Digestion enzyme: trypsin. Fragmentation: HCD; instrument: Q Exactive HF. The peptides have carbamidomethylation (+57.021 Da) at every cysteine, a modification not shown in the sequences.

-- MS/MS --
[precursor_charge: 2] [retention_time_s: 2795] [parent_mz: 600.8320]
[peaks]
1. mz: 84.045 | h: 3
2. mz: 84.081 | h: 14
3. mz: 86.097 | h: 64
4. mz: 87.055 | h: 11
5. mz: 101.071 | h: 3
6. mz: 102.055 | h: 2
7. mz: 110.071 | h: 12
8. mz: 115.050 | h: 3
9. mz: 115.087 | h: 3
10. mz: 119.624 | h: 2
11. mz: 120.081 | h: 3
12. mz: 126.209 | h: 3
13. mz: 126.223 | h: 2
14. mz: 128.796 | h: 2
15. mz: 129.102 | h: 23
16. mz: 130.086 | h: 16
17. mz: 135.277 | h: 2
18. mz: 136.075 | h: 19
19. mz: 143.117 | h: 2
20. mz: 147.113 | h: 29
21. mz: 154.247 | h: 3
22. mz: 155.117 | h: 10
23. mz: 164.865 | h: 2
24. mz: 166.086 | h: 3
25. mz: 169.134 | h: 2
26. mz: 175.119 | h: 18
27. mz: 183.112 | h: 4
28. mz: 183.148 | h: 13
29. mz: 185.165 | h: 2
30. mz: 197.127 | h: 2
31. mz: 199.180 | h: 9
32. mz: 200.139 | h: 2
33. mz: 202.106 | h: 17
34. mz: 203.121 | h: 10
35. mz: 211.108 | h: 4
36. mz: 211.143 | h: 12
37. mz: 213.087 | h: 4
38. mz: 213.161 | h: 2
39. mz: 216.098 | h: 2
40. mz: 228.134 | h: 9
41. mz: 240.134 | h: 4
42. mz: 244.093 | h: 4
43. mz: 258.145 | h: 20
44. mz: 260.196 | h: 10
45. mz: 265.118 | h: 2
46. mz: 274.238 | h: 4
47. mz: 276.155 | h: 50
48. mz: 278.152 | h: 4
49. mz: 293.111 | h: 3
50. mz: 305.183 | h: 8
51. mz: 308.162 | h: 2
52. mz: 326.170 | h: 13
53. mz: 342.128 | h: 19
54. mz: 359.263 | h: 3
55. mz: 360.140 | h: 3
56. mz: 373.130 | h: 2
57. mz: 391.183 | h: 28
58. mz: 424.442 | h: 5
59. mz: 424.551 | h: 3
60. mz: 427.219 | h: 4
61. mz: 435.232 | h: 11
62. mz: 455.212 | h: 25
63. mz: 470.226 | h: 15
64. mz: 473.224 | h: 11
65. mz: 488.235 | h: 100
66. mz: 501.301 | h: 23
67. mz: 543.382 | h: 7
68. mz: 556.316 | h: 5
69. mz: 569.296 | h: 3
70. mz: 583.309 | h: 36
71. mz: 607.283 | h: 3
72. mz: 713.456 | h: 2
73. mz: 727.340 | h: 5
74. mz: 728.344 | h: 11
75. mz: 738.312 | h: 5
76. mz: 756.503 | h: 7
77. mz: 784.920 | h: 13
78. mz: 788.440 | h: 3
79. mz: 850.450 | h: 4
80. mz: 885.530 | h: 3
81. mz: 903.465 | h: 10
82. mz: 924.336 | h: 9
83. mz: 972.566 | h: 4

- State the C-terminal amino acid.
  The residue is lysine (K).

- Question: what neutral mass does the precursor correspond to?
  Using (m/z − 1.00728) × 2, the mass is 1199.649 Da.

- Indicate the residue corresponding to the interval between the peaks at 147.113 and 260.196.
  Difference 113.083, in line with leucine or isoleucine (L/I) (residue mass 113.084).

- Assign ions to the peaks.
  84.05 immonium E-H2O; 84.08 immonium K-NH3; 86.10 immonium L/I; 87.06 a2+; 102.06 immonium E; 115.05 b2+; 129.10 y1-H2O+; 130.09 y1-NH3+; 147.11 y1+; 260.20 y2+; 359.26 y3+; 543.38 y5+; 756.50 y7+; 885.53 y8+; 972.57 y9+

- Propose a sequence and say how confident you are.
  GGNSENVALVIK
Assignment confidence: almost certain, 99%
Other possibilities: nothing close

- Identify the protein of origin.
  MIP14196p (nrm-RA, D2NUE2), residues 429 to 440 (other genes whose proteins hold it: 2).

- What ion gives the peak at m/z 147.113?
  The peak at m/z 147.113 belongs to y1+, i.e. the last residue (K), charge 1+.